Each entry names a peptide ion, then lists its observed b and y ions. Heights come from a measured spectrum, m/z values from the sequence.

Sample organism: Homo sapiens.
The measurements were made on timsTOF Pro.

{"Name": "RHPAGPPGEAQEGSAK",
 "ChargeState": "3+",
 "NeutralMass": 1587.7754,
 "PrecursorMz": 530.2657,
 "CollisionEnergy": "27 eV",
 "peaks": [[260.143,98,"b5²⁺"],[294.167,66,"b2"],[362.203,68,"y4"],[450.228,99,"b9²⁺"],[462.257,41,"b4"],[487.233,64,"y10²⁺"],[491.246,44,"y5"],[519.279,71,"b5"],[535.759,95,"y11²⁺"],[549.776,83,"b11²⁺"],[619.305,55,"y6"],[648.315,59,"y14²⁺"],[690.342,34,"y7"],[770.406,99,"b8"],[819.384,100,"y8"],[876.406,51,"y9"],[899.448,50,"b9"],[970.485,13,"b10"],[973.458,72,"y10"],[1070.511,67,"y11"],[1098.544,75,"b11"]]}

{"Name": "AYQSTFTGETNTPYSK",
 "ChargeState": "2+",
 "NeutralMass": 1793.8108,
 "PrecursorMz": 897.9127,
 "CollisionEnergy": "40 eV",
 "peaks": [[235.108,100,"b2"],[363.166,69,"b3"],[551.246,71,"b5"],[709.352,55,"y6"],[799.362,42,"b7"],[810.399,55,"y7"],[996.463,51,"y9"],[1097.511,20,"y10"],[1244.579,39,"y11"],[1432.659,39,"y13"],[1560.718,26,"y14"]]}

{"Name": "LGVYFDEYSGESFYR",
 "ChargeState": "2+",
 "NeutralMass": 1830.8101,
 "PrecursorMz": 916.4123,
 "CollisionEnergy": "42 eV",
 "peaks": [[338.182,53,"y2"],[433.245,74,"b4"],[485.251,37,"y3"],[695.340,67,"b6"],[701.325,28,"y5"],[758.347,100,"y6"],[845.379,57,"y7"],[987.446,43,"b8"],[1008.442,59,"y8"],[1252.512,40,"y10"],[1562.643,36,"y12"]]}